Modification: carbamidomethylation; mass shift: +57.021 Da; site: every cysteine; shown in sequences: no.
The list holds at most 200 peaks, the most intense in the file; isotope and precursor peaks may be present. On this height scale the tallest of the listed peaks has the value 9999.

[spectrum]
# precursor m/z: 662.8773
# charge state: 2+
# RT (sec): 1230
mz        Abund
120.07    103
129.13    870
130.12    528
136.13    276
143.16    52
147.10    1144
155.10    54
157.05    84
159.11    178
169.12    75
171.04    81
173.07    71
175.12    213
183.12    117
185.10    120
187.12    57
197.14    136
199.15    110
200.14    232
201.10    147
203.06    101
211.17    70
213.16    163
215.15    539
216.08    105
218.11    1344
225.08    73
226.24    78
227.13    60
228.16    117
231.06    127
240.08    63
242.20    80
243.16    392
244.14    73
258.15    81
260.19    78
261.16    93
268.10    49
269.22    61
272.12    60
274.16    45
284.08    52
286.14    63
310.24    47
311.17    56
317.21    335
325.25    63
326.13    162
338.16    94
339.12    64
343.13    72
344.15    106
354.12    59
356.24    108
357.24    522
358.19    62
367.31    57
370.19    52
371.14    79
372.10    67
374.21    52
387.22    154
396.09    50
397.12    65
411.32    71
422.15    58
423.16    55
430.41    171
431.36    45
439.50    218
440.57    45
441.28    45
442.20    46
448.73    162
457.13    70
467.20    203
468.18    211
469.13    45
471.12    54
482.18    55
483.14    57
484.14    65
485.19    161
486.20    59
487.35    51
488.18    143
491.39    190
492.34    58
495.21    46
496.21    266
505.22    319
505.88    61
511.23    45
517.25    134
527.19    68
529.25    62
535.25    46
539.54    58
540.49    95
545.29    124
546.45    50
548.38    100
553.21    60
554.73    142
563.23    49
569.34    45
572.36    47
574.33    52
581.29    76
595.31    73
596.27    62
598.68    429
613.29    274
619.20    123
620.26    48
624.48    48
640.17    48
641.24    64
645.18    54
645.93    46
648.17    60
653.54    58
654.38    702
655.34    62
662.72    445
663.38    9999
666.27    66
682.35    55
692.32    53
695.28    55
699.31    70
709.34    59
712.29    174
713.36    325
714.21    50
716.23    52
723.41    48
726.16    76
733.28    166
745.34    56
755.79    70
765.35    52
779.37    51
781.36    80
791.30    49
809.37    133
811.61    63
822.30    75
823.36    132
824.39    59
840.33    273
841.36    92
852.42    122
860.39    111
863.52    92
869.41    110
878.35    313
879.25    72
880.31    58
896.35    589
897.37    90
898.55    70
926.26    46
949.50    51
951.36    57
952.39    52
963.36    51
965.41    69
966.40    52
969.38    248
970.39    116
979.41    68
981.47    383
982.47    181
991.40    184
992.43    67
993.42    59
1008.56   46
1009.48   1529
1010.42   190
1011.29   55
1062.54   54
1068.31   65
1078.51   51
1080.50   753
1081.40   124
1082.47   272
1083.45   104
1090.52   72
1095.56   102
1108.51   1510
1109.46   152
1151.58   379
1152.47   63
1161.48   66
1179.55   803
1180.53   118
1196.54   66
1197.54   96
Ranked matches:
1) EILEQNIQPIK: confident, 99%
Modified residues: none | Formula: C59H101N15O19 | Theoretical neutral mass: 1323.7398 Da | Mass error: +0.2 ppm | Bond coverage: 6 of 10 | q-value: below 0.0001 | Order taken from the database: E1-I2, E4-Q5, N6-Q8
Fragment matches:
y1: 147.10
y1-H2O: 129.13
a2: 215.15
y3: 357.24
b2: 243.16
b5: 613.29
y9: 1082.47
y8: 969.38
b4-H2O: 467.20
y6: 712.29
y8 13C: 970.39
b3: 356.24
y9 13C: 1083.45
b3-H2O: 338.16
y2-H2O: 242.20
y2: 260.19
b5-H2O: 595.31
b2-H2O: 225.08
y3 13C: 358.19
b6-H2O: 709.34

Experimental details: The study covers Drosophila melanogaster and Homo sapiens. Recorded for this sample: strain: S2. Digestion of the proteins employed trypsin. The instrument in this experiment was Orbitrap Fusion. Fragments were measured at unit resolution, so match them within 0.5 m/z.